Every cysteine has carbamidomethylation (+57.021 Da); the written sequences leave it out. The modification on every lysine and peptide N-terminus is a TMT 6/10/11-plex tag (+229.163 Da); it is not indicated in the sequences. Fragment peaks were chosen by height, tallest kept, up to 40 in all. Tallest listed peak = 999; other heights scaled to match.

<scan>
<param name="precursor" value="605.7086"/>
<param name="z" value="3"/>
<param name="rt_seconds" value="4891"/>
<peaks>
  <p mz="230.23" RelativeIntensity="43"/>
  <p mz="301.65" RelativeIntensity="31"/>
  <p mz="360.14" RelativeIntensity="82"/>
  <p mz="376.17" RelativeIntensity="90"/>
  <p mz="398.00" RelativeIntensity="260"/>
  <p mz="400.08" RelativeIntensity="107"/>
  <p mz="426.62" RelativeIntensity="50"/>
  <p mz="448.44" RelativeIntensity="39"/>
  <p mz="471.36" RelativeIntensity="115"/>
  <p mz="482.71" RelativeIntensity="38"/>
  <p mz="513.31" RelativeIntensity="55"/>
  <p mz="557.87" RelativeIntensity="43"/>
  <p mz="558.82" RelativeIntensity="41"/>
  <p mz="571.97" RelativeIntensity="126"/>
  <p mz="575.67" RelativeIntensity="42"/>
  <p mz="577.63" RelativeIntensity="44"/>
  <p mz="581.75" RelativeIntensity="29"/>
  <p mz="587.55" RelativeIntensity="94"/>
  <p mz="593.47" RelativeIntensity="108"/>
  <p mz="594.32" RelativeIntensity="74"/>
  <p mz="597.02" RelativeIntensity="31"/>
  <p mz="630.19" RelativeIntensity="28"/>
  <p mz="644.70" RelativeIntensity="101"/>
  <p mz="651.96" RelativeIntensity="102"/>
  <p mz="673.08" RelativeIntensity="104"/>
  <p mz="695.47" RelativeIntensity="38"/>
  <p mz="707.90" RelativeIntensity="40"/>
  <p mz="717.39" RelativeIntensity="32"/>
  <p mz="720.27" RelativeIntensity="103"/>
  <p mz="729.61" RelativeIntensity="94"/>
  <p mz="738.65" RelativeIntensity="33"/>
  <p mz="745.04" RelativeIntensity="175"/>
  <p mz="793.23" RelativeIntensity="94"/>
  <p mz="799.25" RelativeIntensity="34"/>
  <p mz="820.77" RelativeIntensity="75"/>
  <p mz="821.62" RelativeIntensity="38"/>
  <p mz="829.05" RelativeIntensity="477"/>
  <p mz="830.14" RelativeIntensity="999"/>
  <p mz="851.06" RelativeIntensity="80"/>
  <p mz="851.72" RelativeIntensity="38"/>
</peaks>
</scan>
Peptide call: GLIPQLIGVAPEK plus a sodium ion in place of a proton (+21.982 Da), site not determined
Posterior probability: 85%
Next best: none of these, 15%
Marked peaks:
400.08: b2
720.27: b12²⁺ or b5-H2O
651.96: y10²⁺
644.70: b11²⁺
376.17: y1
513.31: b3

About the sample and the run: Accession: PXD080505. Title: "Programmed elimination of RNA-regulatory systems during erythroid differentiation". Species listed for the study: Homo sapiens and Mus musculus. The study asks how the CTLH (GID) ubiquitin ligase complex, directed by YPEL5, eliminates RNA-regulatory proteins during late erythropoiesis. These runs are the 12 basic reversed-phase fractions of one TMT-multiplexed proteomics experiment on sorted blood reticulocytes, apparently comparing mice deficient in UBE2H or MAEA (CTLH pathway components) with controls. Sample conditions: material: sorted blood reticulocytes; method: TMT multiplexed, SPS-MS3 with FAIMS; fraction: BPRP fraction 08. Proteolysis was carried out with trypsin. Fragmentation = CID. The fragment scans are low resolution (about ±0.5 m/z).